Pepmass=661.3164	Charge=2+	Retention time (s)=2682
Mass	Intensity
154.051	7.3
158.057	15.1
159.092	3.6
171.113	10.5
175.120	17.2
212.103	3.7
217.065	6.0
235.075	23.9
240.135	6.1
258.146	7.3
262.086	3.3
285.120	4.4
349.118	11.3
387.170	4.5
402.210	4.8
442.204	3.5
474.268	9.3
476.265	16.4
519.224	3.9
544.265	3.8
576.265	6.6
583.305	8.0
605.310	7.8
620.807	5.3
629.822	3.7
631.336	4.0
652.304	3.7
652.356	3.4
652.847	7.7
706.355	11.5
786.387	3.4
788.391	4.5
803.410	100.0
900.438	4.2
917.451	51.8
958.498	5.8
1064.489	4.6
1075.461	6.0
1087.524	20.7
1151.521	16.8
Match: AVSM[+15.9949]NPTEGLMR
Estimated confidence: very high, 99%
Alternative assignments: none
Modified residues: oxidation on M4
Elemental formula: C53H92N16O19S2
Theoretical neutral mass: 1320.6166 Da
Matched intensity: 78%
Cleavages seen: 8 of 11
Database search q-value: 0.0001
Neutral mass: 1320.618 Da
Order taken from the database: A1-V2, G9-M11
Fragment matches: {"y1 +R": 175.120, "y4 +GLM": 476.265, "y5 +E": 605.310, "y6 +T": 706.355, "y7 +P": 803.410, "y7^2+": 402.210, "y8 +N": 917.451, "y9 +M[+15.9949]": 1064.489, "y10 +S": 1151.521, "y10^2+": 576.265, "b2 +AV": 171.113, "b3 +S": 258.146, "b5 +M[+15.9949]N": 519.224, "y7-NH3": 786.387, "y10-CH4SO": 1087.524, "y10-CH4SO^2+": 544.265, "b3-H2O": 240.135, "b4-H2O": 387.170, "NP internal": 212.103, "SM[+15.9949]-H2O internal": 217.065, "SM[+15.9949] internal": 235.075, "M[+15.9949]N internal": 262.086, "SM[+15.9949]N internal": 349.118}

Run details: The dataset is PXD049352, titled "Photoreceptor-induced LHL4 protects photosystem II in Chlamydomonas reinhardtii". The sample derives from Chlamydomonas reinhardtii. Digestion: trypsin. The instrument in this experiment was Orbitrap Exploris 480.